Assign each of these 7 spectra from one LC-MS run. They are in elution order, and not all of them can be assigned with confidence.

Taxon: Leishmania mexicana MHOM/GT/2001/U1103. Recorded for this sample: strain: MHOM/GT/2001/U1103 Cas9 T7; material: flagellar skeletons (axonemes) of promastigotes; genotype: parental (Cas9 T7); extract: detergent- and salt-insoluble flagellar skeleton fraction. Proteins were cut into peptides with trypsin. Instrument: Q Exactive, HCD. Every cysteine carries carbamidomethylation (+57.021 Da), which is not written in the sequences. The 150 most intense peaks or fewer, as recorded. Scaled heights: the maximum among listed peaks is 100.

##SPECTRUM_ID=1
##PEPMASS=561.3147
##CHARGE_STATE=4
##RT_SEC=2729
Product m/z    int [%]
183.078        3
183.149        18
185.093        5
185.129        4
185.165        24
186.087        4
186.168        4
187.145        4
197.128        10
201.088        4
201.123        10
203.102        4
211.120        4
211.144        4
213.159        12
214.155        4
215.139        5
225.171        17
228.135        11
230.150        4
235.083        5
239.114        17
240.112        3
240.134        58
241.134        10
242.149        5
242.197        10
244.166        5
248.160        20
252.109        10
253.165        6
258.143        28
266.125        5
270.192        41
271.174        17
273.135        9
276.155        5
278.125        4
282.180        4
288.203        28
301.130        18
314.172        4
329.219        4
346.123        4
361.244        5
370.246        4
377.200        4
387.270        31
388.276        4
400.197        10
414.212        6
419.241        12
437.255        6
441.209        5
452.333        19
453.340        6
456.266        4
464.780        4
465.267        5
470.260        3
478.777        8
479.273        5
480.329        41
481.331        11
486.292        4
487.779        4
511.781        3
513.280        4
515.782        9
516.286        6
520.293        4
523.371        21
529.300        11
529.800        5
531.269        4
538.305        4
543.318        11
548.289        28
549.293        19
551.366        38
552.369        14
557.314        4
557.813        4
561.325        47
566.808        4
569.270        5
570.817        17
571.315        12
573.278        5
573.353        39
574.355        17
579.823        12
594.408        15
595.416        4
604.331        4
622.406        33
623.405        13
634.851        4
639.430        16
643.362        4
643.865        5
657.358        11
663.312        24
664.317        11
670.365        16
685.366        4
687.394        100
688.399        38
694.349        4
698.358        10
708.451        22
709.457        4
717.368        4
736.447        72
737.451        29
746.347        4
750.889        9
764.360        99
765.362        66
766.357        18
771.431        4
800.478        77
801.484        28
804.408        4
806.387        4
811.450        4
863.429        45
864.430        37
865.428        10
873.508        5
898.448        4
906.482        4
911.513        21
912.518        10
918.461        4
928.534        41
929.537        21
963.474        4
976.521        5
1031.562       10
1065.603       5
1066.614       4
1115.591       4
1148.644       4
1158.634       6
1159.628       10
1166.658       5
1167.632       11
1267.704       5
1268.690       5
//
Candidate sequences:
  RLPIAANHTTTHQLNWVLR isolated at M+1 | confident, 99%
Modifications: none
Molecular formula: C100H161N33O26
Intensity explained: 58%
From protein: Alanine--tRNA ligase (LMXM_22_1540, E9AVY6)
Peak assignments:
- 288.203: y(2)+ +LR
- 387.270: y(3)+ +V
- 573.353: y(4)+ +W
- 687.394: y(5)+ +N
- 800.478: y(6)+ +L
- 928.534: y(7)+ +Q
- 1065.603: y(8)+ +H
- 1166.658: y(9)+ +T
- 1267.704: y(10)+ +T
- 270.192: b(2)+ +RL
- 480.329: b(4)+ +PI
- 551.366: b(5)+ +A
- 622.406: b(6)+ +A
- 736.447: b(7)+ +N
- 873.508: b(8)+ +H
- 437.255: b(8)++
- 487.779: b(9)++ +T
- 538.305: b(10)++ +T
- 657.358: b(12)++ +TH
- 271.174: y(2)-NH3+
- 370.246: y(3)-NH3+
- 670.365: y(5)-NH3+
- 911.513: y(7)-NH3+
- 1148.644: y(9)-H2O+
- 253.165: b(2)-NH3+
- 478.777: b(9)-H2O++
- 479.273: b(9)-NH3++
- 529.300: b(10)-H2O++
- 1158.634: b(11)-H2O+
- 1159.628: b(11)-NH3+
- 579.823: b(11)-H2O++
- 242.197: a(2)+
- 452.333: a(4)+
- 523.371: a(5)+
- 594.408: a(6)+
- 708.451: a(7)+
- 183.149: int. LP-CO
- 185.093: int. TT-H2O
- 185.129: int. IA
- 185.165: int. VL-CO
- 186.087: int. AN
- 203.102: int. TT
- 211.120: int. HT-CO
- 211.144: int. LP
- 213.159: int. VL
- 214.155: int. QL-CO
- 228.135: int. LN
- 239.114: int. HT
- 242.149: int. QL
- 252.109: int. NH
- 266.125: int. HQ
- 273.135: int. NW-CO
- 282.180: int. PIA
- 301.130: int. NW
- 400.197: int. NWV
- 414.212: int. LNW
- 441.209: int. HTTT
- 513.280: int. LNWV
- 186.168: int. VL-CO isotope
- 388.276: y(3)+ isotope
- 453.340: a(4)+ isotope
- 481.331: b(4)+ isotope
- 529.800: b(10)-H2O++ isotope
- 552.369: b(5)+ isotope
- 574.355: y(4)+ isotope
- 595.416: a(6)+ isotope
- 623.405: b(6)+ isotope
- 688.399: y(5)+ isotope
- 709.457: a(7)+ isotope
- 737.451: b(7)+ isotope
- 801.484: y(6)+ isotope
- 912.518: y(7)-NH3+ isotope
- 929.537: y(7)+ isotope
- 1066.614: y(8)+ isotope

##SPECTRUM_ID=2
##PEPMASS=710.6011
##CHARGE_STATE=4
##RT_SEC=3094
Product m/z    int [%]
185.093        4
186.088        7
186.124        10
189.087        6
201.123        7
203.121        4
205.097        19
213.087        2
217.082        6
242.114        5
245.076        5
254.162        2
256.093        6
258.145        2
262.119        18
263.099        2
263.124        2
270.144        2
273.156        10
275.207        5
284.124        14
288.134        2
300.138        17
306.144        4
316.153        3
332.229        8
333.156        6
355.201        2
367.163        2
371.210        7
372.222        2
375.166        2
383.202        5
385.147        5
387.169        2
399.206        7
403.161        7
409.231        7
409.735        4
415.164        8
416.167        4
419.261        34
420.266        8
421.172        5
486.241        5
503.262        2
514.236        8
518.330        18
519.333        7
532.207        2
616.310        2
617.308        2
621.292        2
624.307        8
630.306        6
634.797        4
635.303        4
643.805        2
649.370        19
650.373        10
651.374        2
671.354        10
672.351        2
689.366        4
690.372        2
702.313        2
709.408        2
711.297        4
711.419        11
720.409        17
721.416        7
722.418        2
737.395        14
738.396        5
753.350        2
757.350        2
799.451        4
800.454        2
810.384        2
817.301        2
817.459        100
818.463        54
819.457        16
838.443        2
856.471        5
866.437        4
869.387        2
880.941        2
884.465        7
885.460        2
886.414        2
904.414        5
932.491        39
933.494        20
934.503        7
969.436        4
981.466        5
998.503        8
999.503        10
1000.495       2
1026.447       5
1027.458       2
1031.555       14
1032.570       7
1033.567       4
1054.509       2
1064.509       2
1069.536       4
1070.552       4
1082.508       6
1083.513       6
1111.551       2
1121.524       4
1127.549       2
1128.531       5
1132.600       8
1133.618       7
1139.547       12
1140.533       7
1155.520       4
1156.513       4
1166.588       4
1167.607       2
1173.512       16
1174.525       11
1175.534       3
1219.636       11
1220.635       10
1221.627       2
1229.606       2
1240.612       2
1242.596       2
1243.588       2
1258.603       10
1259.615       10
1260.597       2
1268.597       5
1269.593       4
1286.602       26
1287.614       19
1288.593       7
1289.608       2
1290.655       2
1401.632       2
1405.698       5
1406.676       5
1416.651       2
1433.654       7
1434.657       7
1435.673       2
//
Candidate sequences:
  FGTDEPREPSGLFNASTVDPAMVSGKK isolated at M+2 | likely, 65%
  FGTDEPREPSGLFN[Deamidated]ASTVDPAMVSGKK isolated at M+1 | unlikely, 35%
From protein: Uncharacterized protein (LMXM_31_0350, E9B2F6)
Peak assignments, assuming the first:
- 275.207: y(2)+ +KK
- 332.229: y(3)+ +G
- 419.261: y(4)+ +S
- 518.330: y(5)+ +V
- 649.370: y(6)+ +M
- 720.409: y(7)+ +A
- 817.459: y(8)+ +P
- 409.231: y(8)++
- 273.156: y(8)+++
- 932.491: y(9)+ +D
- 1031.555: y(10)+ +V
- 1132.600: y(11)+ +T
- 1219.636: y(12)+ +S
- 205.097: b(2)+ +FG
- 306.144: b(3)+ +T
- 421.172: b(4)+ +D
- 1173.512: b(11)+
- 1286.602: b(12)+ +L
- 643.805: b(12)++
- 799.451: y(8)-H2O+
- 288.134: b(3)-H2O+
- 403.161: b(4)-H2O+
- 532.207: b(5)-H2O+
- 1268.597: b(12)-H2O+
- 634.797: b(12)-H2O++
- 1416.651: b(13)-NH3+
- 1258.603: a(12)+
- 185.093: int. PS
- 186.088: int. NA
- 186.124: int. GK
- 189.087: int. ST
- 201.123: int. TV
- 213.087: int. DP
- 217.082: int. TD
- 242.114: int. PSG
- 245.076: int. DE
- 254.162: int. PR
- 258.145: int. SGL
- 262.119: int. FN
- 284.124: int. DPA
- 300.138: int. PAM
- 316.153: int. TVD
- 333.156: int. FNA
- 372.222: int. VSGK
- 383.202: int. EPR
- 399.206: int. PAMV
- 415.164: int. DPAM
- 486.241: int. PAMVS
- 616.310: int. PSGLFN
- 624.307: int. PREPSG
- 263.124: int. FN isotope
- 409.735: y(8)++ isotope
- 416.167: int. DPAM isotope
- 420.266: y(4)+ isotope
- 519.333: y(5)+ isotope
- 617.308: int. PSGLFN isotope
- 635.303: b(12)-H2O++ isotope
- 650.373: y(6)+ isotope
- 651.374: y(6)+ 2nd isotope
- 721.416: y(7)+ isotope
- 722.418: y(7)+ 2nd isotope
- 800.454: y(8)-H2O+ isotope
- 818.463: y(8)+ isotope
- 933.494: y(9)+ isotope
- 934.503: y(9)+ 2nd isotope
- 1174.525: b(11)+ isotope
- 1175.534: b(11)+ 2nd isotope
- 1220.635: y(12)+ isotope
- 1221.627: y(12)+ 2nd isotope
- 1259.615: a(12)+ isotope
- 1269.593: b(12)-H2O+ isotope
- 1287.614: b(12)+ isotope

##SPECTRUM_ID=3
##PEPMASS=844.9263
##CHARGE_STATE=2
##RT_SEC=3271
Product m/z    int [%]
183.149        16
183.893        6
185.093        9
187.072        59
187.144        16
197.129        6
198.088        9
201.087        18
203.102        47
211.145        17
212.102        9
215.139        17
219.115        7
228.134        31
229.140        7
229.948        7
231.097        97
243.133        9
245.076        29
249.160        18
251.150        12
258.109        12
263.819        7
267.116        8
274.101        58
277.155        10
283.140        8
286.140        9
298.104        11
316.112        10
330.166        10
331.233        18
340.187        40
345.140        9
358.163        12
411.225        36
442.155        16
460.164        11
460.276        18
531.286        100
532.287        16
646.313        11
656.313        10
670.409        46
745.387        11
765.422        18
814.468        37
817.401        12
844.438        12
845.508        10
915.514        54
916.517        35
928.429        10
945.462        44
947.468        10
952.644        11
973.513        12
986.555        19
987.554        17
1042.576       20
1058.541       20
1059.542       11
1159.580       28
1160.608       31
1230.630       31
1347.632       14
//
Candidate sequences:
  TEVQATLEAVDGLGER isolated at M+1 | probable, 85%
  TEVQ[Deamidated]ATLEAVDGLGER | unlikely, 10%
Modifications: none
Molecular formula: C70H118N20O28
Intensity explained: 35%
From protein: Uncharacterized protein (LMXM_06_0330, E9AKR1)
Peak assignments, assuming the first:
- 531.286: y(5)+
- 646.313: y(6)+ +D
- 745.387: y(7)+ +V
- 945.462: y(9)+ +EA
- 1058.541: y(10)+ +L
- 1159.580: y(11)+ +T
- 1230.630: y(12)+ +A
- 231.097: b(2)+ +TE
- 330.166: b(3)+ +V
- 928.429: y(9)-NH3+
- 203.102: a(2)+
- 228.134: int. GLG
- 286.140: int. AVD
- 229.140: int. GLG isotope
- 532.287: y(5)+ isotope
- 1059.542: y(10)+ isotope
Likely also present: SGEADELATGSPLEALK/2 at m/z 844.42, with b(3)+ 274.101, y(3)+ 331.233, b(4)+ 345.140, b(5)+ 460.164, y(4)+ 460.276, y(6)+ 670.409, y(8)+ 814.468, y(9)+ 915.514, y(10)+ 986.555

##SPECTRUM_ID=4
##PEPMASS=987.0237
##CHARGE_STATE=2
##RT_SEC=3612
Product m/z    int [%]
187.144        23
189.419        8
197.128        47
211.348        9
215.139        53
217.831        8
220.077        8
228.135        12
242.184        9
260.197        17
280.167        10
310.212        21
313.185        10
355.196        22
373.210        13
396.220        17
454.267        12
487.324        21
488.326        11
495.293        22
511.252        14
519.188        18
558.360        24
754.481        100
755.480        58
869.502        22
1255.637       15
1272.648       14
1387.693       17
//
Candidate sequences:
  LTITGVDCGSVDPVAGAVLK isolated at M+1 | probable, 90%
Modifications: only the fixed ones
Molecular formula: C85H146N22O29S
Intensity explained: 79%
From protein: Uncharacterized protein (LMXM_25_1680, E9AXP9)
Peak assignments:
- 260.197: y(2)+ +LK
- 487.324: y(5)+ +GAV
- 558.360: y(6)+ +A
- 754.481: y(8)+ +PV
- 869.502: y(9)+ +D
- 1272.648: y(13)+
- 1387.693: y(14)+ +D
- 215.139: b(2)+ +LT
- 242.184: y(2)-H2O+
- 1255.637: y(13)-NH3+
- 197.128: b(2)-H2O+
- 310.212: b(3)-H2O+
- 187.144: a(2)+
- 228.135: int. VAG
- 373.210: int. TITG
- 495.293: int. PVAGAV
- 488.326: y(5)+ isotope
- 755.480: y(8)+ isotope

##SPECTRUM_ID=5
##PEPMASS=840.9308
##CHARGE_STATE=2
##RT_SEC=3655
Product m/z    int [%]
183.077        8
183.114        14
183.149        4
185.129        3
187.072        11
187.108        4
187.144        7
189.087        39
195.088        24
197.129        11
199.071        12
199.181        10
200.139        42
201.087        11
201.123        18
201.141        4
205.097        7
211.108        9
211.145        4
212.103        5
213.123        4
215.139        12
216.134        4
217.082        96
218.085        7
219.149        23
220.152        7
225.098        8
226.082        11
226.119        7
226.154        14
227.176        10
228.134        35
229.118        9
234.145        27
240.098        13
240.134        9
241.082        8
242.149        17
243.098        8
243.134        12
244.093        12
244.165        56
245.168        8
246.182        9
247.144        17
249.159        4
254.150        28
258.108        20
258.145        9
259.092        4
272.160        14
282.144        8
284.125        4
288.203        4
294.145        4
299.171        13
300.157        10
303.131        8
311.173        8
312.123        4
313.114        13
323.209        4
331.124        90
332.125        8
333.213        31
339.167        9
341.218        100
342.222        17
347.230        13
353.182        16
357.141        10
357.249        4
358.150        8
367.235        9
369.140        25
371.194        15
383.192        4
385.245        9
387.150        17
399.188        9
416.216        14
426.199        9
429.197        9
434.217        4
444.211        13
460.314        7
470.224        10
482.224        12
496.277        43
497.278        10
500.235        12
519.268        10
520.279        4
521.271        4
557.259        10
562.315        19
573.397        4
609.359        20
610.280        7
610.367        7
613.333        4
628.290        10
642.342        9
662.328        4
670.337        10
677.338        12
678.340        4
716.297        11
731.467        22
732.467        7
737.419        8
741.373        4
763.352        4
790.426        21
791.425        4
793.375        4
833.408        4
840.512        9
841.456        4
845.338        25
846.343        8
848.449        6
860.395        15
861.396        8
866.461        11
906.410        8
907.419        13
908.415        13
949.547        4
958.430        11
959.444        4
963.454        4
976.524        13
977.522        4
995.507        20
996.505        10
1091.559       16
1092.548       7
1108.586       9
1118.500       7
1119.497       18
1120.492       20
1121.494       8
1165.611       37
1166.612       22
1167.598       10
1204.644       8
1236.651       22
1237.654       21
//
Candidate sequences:
  SENLAGLEEQLYSVK isolated at M+1 | confident, 99%
Modifications: none
Molecular formula: C73H118N18O27
Intensity explained: 37%
From protein: Dynein heavy chain (LMXM_13_1650, E9API9)
Peak assignments:
- 246.182: y(2)+ +VK
- 333.213: y(3)+ +S
- 496.277: y(4)+ +Y
- 609.359: y(5)+ +L
- 737.419: y(6)+ +Q
- 866.461: y(7)+ +E
- 995.507: y(8)+ +E
- 1108.586: y(9)+ +L
- 1165.611: y(10)+ +G
- 1236.651: y(11)+ +A
- 217.082: b(2)+ +SE
- 331.124: b(3)+ +N
- 444.211: b(4)+ +L
- 848.449: y(7)-H2O+
- 1091.559: y(9)-NH3+
- 199.071: b(2)-H2O+
- 313.114: b(3)-H2O+
- 426.199: b(4)-H2O+
- 189.087: a(2)+
- 303.131: a(3)+
- 416.216: a(4)+
- 242.149: int. LAG
- 282.144: int. GLE-H2O
- 299.171: int. NLA
- 300.157: int. GLE
- 353.182: int. EQL-H2O
- 369.140: int. EEQ-H2O
- 371.194: int. EQL
- 387.150: int. EEQ
- 429.197: int. GLEE
- 500.235: int. LEEQ
- 218.085: b(2)+ isotope
- 332.125: b(3)+ isotope
- 497.278: y(4)+ isotope
- 610.367: y(5)+ isotope
- 996.505: y(8)+ isotope
- 1166.612: y(10)+ isotope
- 1237.654: y(11)+ isotope

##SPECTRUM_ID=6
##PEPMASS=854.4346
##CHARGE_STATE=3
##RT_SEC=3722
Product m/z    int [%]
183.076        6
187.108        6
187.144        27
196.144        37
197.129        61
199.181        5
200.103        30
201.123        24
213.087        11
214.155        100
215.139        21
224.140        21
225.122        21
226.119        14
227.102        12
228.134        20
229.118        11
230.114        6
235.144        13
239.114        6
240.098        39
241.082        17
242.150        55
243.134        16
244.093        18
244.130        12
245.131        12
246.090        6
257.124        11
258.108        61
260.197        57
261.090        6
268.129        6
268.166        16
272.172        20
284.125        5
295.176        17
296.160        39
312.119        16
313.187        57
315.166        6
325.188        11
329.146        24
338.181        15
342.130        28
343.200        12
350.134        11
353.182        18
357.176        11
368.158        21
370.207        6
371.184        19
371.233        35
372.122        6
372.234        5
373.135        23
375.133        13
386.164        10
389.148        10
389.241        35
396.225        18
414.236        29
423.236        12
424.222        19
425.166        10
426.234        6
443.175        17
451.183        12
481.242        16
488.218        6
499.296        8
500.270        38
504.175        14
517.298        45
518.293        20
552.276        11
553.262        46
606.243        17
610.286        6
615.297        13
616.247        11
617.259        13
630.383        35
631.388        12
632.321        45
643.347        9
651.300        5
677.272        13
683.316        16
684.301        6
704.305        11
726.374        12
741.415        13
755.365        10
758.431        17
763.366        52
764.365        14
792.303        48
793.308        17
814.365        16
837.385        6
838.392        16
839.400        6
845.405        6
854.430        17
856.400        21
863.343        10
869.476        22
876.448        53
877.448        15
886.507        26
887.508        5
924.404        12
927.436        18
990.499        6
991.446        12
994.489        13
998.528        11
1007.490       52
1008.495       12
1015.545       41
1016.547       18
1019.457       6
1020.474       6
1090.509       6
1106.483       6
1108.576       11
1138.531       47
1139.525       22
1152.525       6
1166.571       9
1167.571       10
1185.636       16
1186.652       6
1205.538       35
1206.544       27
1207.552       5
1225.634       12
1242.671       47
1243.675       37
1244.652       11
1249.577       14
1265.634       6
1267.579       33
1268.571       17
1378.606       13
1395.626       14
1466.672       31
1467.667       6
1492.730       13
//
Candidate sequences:
  VDKAPEDTYADIGGLEQQIQEIK isolated at M+1 | confident, 99%
Modifications: none
Molecular formula: C111H178N28O41
Intensity explained: 32%
From protein: 26S proteasome regulatory subunit 4 homolog (LMXM_13_1090, E9APD3)
Peak assignments:
- 260.197: y(2)+ +IK
- 389.241: y(3)+ +E
- 517.298: y(4)+ +Q
- 630.383: y(5)+ +I
- 758.431: y(6)+ +Q
- 886.507: y(7)+ +Q
- 1015.545: y(8)+ +E
- 1185.636: y(10)+ +GL
- 1242.671: y(11)+ +G
- 343.200: b(3)+ +VDK
- 414.236: b(4)+ +A
- 755.365: b(7)+ +PED
- 856.400: b(8)+ +T
- 1019.457: b(9)+ +Y
- 1090.509: b(10)+ +A
- 1205.538: b(11)+ +D
- 371.233: y(3)-H2O+
- 499.296: y(4)-H2O+
- 500.270: y(4)-NH3+
- 741.415: y(6)-NH3+
- 869.476: y(7)-NH3+
- 998.528: y(8)-NH3+
- 1225.634: y(11)-NH3+
- 325.188: b(3)-H2O+
- 396.225: b(4)-H2O+
- 838.392: b(8)-H2O+
- 651.300: b(12)-NH3++
- 187.108: a(2)+
- 228.134: int. IGG
- 315.166: int. DKA
- 342.130: int. PED
- 350.134: int. YAD
- 357.176: int. ADIG
- 368.158: int. EQQ-H2O
- 370.207: int. QQI
- 386.164: int. EQQ
- 426.234: int. KAPE
- 443.175: int. PEDT
- 451.183: int. DTYA
- 606.243: int. PEDTY
- 372.234: y(3)-H2O+ isotope
- 631.388: y(5)+ isotope
- 839.400: b(8)-H2O+ isotope
- 887.508: y(7)+ isotope
- 1016.547: y(8)+ isotope
- 1206.544: b(11)+ isotope
- 1207.552: b(11)+ 2nd isotope
- 1243.675: y(11)+ isotope

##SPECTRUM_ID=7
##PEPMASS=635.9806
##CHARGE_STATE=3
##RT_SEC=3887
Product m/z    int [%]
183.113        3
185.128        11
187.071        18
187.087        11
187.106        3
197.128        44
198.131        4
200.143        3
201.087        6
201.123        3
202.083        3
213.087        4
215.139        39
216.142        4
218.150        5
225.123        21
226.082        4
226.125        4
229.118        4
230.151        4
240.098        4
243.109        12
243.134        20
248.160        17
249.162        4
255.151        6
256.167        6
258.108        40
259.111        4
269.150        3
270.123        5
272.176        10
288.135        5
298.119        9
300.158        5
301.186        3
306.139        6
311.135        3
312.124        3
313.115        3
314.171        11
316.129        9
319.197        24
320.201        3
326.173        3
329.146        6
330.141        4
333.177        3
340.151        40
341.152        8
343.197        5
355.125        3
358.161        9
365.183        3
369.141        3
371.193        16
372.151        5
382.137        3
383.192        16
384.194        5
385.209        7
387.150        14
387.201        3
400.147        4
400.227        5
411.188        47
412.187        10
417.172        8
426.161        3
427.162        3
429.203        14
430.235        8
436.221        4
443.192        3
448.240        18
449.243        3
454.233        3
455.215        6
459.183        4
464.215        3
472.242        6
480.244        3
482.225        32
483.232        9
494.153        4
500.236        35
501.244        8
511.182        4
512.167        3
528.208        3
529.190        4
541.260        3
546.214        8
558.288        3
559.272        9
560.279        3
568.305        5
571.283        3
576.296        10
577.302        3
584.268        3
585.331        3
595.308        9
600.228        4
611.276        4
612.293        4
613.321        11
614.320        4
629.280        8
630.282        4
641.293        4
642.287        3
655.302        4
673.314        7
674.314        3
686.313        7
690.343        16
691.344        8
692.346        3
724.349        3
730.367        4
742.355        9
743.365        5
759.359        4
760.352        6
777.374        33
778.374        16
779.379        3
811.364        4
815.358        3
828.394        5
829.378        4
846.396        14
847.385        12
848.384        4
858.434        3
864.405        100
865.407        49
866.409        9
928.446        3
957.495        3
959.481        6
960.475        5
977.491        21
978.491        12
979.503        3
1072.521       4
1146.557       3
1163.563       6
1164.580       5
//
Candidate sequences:
  EIDAALEWLSSNQEATK isolated at M+1 | confident, 99%
Modifications: none
Molecular formula: C82H129N21O31
Intensity explained: 73%
Peak assignments:
- 248.160: y(2)+ +TK
- 319.197: y(3)+ +A
- 448.240: y(4)+ +E
- 576.296: y(5)+ +Q
- 690.343: y(6)+ +N
- 777.374: y(7)+ +S
- 864.405: y(8)+ +S
- 977.491: y(9)+ +L
- 1163.563: y(10)+ +W
- 243.134: b(2)+ +EI
- 358.161: b(3)+ +D
- 500.236: b(5)+ +AA
- 613.321: b(6)+ +L
- 742.355: b(7)+ +E
- 928.446: b(8)+ +W
- 230.151: y(2)-H2O+
- 301.186: y(3)-H2O+
- 558.288: y(5)-H2O+
- 559.272: y(5)-NH3+
- 673.314: y(6)-NH3+
- 759.359: y(7)-H2O+
- 760.352: y(7)-NH3+
- 846.396: y(8)-H2O+
- 847.385: y(8)-NH3+
- 959.481: y(9)-H2O+
- 480.244: y(9)-H2O++
- 225.123: b(2)-H2O+
- 340.151: b(3)-H2O+
- 411.188: b(4)-H2O+
- 482.225: b(5)-H2O+
- 595.308: b(6)-H2O+
- 724.349: b(7)-H2O+
- 215.139: a(2)+
- 472.242: a(5)+
- 183.113: int. LS-H2O
- 185.128: int. AL
- 187.071: int. DA
- 201.087: int. EA
- 201.123: int. LS
- 202.083: int. SN
- 229.118: int. ID
- 240.098: int. QE-H2O
- 243.109: int. NQ
- 256.167: int. AAL
- 258.108: int. QE
- 288.135: int. EW-CO
- 298.119: int. EW-H2O
- 300.158: int. IDA
- 311.135: int. QEA-H2O
- 314.171: int. ALE
- 316.129: int. EW
- 329.146: int. QEA
- 330.141: int. SNQ
- 371.193: int. IDAA
- 372.151: int. NQE
- 385.209: int. AALE
- 387.201: int. WLS
- 417.172: int. SSNQ
- 443.192: int. NQEA
- 459.183: int. SNQE
- 216.142: a(2)+ isotope
- 226.125: b(2)-H2O+ isotope
- 249.162: y(2)+ isotope
- 259.111: int. QE isotope
- 320.201: y(3)+ isotope
- 341.152: b(3)-H2O+ isotope
- 449.243: y(4)+ isotope
- 483.232: b(5)-H2O+ isotope
- 560.279: y(5)-NH3+ isotope
- 577.302: y(5)+ isotope
- 614.320: b(6)+ isotope
- 674.314: y(6)-NH3+ isotope
- 691.344: y(6)+ isotope
- 692.346: y(6)+ 2nd isotope
- 743.365: b(7)+ isotope
- 778.374: y(7)+ isotope
- 779.379: y(7)+ 2nd isotope
- 848.384: y(8)-NH3+ isotope
- 865.407: y(8)+ isotope
- 866.409: y(8)+ 2nd isotope
- 978.491: y(9)+ isotope
- 979.503: y(9)+ 2nd isotope